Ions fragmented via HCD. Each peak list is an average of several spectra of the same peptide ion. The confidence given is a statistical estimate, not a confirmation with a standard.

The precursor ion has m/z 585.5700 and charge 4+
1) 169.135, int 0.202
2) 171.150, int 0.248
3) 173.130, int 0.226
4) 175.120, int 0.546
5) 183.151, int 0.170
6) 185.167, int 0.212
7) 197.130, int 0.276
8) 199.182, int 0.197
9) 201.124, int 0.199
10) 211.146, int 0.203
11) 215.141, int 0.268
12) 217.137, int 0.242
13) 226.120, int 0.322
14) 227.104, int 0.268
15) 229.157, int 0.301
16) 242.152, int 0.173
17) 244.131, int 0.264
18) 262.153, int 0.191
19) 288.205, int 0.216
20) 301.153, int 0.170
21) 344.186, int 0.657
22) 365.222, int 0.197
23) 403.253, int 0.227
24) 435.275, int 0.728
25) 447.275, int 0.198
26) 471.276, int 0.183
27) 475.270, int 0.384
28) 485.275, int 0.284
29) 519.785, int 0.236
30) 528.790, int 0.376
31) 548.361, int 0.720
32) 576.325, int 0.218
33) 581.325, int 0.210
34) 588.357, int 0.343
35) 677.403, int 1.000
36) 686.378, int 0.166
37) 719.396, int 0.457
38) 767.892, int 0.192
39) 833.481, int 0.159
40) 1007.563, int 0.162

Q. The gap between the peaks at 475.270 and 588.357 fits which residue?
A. The match is leucine or isoleucine (L/I): gap 113.087, residue mass 113.084.

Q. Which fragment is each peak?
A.
175.120,y_1 +R
288.205,y_2 +L
435.275,y_3 +F
548.361,y_4 +I
677.403,y_5 +E
403.253,y_6++ +K
1007.563,y_8 +SN(deam)
475.270,b_4
588.357,b_5 +L
719.396,b_6 +M
485.275,b_8++ +IH
528.790,b_9++ +S
767.892,b_13++
519.785,b_9-H2O++
576.325,b_10-H2O++
197.130,a_2
447.275,a_4
173.130,internal SL-CO
201.124,internal SL
244.131,internal N(deam)K

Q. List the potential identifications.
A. Q(pyro)LLHLMIHSLYSN(deam)KEIFLR
Certainty: 0.99
Not ruled out: nothing close

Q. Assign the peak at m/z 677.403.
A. m/z 677.403 corresponds to y_5, i.e. the last 5 residues (EIFLR), charge 1+.

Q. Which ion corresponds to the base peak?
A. The identity of the m/z 677.403 peak is y_5: the last 5 residues (EIFLR), charge 1+.

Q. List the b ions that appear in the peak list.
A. b4, b5, b6, b8, b9 and b13.

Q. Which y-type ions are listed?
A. y1, y2, y3, y4, y5, y6 and y8.